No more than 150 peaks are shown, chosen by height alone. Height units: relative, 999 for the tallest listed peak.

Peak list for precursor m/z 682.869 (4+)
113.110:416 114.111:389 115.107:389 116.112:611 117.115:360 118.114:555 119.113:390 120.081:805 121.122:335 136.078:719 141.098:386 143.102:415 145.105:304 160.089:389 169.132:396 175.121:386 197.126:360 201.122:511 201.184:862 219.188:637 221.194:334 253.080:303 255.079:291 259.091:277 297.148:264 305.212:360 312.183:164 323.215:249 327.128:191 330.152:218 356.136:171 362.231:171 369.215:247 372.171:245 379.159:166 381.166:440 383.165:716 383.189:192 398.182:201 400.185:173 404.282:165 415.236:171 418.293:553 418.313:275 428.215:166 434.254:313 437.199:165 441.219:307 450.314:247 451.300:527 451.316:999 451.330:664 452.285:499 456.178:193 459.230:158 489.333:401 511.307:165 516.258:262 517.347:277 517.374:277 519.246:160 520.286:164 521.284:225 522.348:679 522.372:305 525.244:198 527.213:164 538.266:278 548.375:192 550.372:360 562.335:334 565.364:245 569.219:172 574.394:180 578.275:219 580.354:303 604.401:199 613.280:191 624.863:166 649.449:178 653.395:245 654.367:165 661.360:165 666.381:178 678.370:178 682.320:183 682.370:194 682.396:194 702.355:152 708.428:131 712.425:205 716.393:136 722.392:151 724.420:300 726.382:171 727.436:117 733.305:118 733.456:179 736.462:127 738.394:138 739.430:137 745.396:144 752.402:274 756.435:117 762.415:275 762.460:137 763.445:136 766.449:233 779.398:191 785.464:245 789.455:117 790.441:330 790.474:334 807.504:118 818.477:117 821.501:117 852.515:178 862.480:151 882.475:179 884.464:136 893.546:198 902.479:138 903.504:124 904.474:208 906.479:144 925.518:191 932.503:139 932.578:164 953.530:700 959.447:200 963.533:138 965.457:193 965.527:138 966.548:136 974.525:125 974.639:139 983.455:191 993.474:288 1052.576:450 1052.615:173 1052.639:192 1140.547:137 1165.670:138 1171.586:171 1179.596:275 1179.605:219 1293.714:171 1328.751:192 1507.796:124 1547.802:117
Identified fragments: 451.32 (y1), 522.35 (y2), 653.40 (y3), 724.42 (y4), 1179.60 (y8), 418.29 (b1), 517.37 (b2), 604.40 (b3), 790.47 (b5), 953.53 (b6), 1052.58 (b7), 1165.67 (b8), 762.46 (a5), 678.37 (p-H2O++++), 136.08 (immonium Y), 305.21 (intact tag), 113.11 (reporter ion), 114.11 (reporter ion), 115.11 (reporter ion), 116.11 (reporter ion), 117.12 (reporter ion), 118.11 (reporter ion), 119.11 (reporter ion), 121.12 (reporter ion)
Call: [+304.2054]-LVSEGYVLTVLAPNDEAMAK[+304.2054] (almost certain)
Modified residues: an iTRAQ 8-plex tag on the N-terminus and an iTRAQ 8-plex tag on K20
Chemical formula: C108[13C]14H202N28[15N]2O37S
Calculated mass: 2727.4978 Da
Matched intensity: 25%
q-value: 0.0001
Measured neutral mass: 2727.447 Da
Residues whose order the peaks leave open: E4-G5, T9-A12, P13-E16

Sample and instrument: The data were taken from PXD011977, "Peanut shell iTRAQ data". The biological source of the sample is Arachis hypogaea. Digestion protease: trypsin. Acquisition instrument: TripleTOF 5600.